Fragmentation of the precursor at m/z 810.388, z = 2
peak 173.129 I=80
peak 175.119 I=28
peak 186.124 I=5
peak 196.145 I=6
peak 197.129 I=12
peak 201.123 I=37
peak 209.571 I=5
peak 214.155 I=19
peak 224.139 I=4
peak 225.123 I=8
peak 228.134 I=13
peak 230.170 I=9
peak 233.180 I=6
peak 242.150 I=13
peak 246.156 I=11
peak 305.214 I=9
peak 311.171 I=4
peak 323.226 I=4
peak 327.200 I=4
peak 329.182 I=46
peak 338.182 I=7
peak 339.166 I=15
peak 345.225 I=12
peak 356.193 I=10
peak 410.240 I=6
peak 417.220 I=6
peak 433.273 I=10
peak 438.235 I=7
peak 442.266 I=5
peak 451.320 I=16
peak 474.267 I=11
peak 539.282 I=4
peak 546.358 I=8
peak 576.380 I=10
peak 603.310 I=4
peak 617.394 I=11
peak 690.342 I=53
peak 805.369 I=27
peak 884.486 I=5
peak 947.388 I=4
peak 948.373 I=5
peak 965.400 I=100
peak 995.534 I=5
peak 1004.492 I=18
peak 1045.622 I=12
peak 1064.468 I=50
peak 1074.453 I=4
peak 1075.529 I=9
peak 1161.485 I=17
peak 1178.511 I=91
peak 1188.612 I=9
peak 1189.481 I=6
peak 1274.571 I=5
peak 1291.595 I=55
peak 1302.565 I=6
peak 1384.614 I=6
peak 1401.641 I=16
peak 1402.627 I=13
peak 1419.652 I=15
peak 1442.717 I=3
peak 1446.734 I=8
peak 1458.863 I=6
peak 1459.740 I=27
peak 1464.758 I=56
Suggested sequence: TVQLNVC[Carbamidomethyl]DSEEVAR [99%]
PTMs: carbamidomethylation on C7
Monoisotopic mass: 1618.7621 Da
Intensity explained: 69%
Organism: Python bivittatus
Observed mass: 1618.761 Da
Labelled peaks:
peak 173.129 I=80 [a2]
peak 175.119 I=28 [y1]
peak 186.124 I=5 [none]
peak 196.145 I=6 [none]
peak 197.129 I=12 [none]
peak 201.123 I=37 [b2]
peak 209.571 I=5 [none]
peak 214.155 I=19 [int. QL-CO]
peak 224.139 I=4 [none]
peak 225.123 I=8 [none]
peak 228.134 I=13 [int. VQ]
peak 230.170 I=9 [none]
peak 233.180 I=6 [none]
peak 242.150 I=13 [int. QL]
peak 246.156 I=11 [y2]
peak 305.214 I=9 [none]
peak 311.171 I=4 [b3-H2O]
peak 323.226 I=4 [none]
peak 327.200 I=4 [int. LNV]
peak 329.182 I=46 [b3]
peak 338.182 I=7 [none]
peak 339.166 I=15 [none]
peak 345.225 I=12 [y3]
peak 356.193 I=10 [int. QLN]
peak 410.240 I=6 [none]
peak 417.220 I=6 [none]
peak 433.273 I=10 [none]
peak 438.235 I=7 [none]
peak 442.266 I=5 [b4]
peak 451.320 I=16 [none]
peak 474.267 I=11 [y4]
peak 539.282 I=4 [b5-NH3]
peak 546.358 I=8 [none]
peak 576.380 I=10 [none]
peak 603.310 I=4 [y5]
peak 617.394 I=11 [none]
peak 690.342 I=53 [y6]
peak 805.369 I=27 [y7]
peak 884.486 I=5 [none]
peak 947.388 I=4 [y8-H2O]
peak 948.373 I=5 [y8-NH3]
peak 965.400 I=100 [y8]
peak 995.534 I=5 [none]
peak 1004.492 I=18 [none]
peak 1045.622 I=12 [none]
peak 1064.468 I=50 [y9]
peak 1074.453 I=4 [none]
peak 1075.529 I=9 [none]
peak 1161.485 I=17 [y10-NH3]
peak 1178.511 I=91 [y10]
peak 1188.612 I=9 [none]
peak 1189.481 I=6 [none]
peak 1274.571 I=5 [y11-NH3]
peak 1291.595 I=55 [y11]
peak 1302.565 I=6 [none]
peak 1384.614 I=6 [none]
peak 1401.641 I=16 [y12-H2O]
peak 1402.627 I=13 [y12-NH3]
peak 1419.652 I=15 [y12]
peak 1442.717 I=3 [none]
peak 1446.734 I=8 [none]
peak 1458.863 I=6 [none]
peak 1459.740 I=27 [none]
peak 1464.758 I=56 [none]

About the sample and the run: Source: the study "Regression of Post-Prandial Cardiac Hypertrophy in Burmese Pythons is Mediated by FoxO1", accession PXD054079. Species sampled: Python bivittatus. Recorded for this sample: material: heart ventricle tissue; mixed: pooled feeding timepoints (TMT multiplex). Proteins were subjected to digestion with trypsin. Spectrometer: Q Exactive HF-X. Fragments with a clear isotope pattern were recalculated as singly charged ions.